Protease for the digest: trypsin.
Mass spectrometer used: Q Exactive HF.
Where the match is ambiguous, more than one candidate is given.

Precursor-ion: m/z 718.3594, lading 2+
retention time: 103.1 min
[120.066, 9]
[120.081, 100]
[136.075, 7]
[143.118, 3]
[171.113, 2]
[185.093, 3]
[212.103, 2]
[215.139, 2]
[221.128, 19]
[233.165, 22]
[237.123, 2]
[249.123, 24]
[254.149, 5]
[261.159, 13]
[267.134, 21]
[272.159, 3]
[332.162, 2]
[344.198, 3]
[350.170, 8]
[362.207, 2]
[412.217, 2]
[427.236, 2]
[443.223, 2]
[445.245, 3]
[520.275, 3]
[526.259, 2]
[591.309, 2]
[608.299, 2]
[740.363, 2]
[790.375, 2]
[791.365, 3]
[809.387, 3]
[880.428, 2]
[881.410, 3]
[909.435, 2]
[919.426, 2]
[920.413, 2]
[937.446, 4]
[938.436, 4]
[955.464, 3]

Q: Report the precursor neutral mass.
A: Computed: 1434.704 Da. Method: (m/z − 1.00728) × 2.

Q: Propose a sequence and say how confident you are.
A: IFTTYNSAGLTFT
Certainty: very high

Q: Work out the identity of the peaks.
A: Imm-F = 120.081; y(2)-H2O = 249.123; a(2) = 233.165; y(2) = 267.134; b(2) = 261.159; y(1) = 120.066; y(3)-H2O = 350.170; Imm-Y = 136.075; GLT-H2O internal = 254.149; b(9)-H2O = 937.446; b(9)-NH3 = 938.436; b(7)-H2O = 809.387; y(5)-H2O = 520.275; b(4)-H2O = 445.245; b(8)-NH3 = 881.410; b(9) = 955.464; GL-CO internal = 143.118; b(3)-H2O = 344.198; GLT internal = 272.159; b(3) = 362.207; y(6)-H2O = 591.309; b(6) = 740.363; LT internal = 215.139; b(8)-H2O = 880.428; GL internal = 171.113

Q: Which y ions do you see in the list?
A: y1 and y2.

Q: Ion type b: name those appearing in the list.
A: b2, b3, b6 and b9.

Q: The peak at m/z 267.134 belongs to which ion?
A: Peak at m/z 267.134, assigned y(2): the last 2 residues (FT), charge 1+.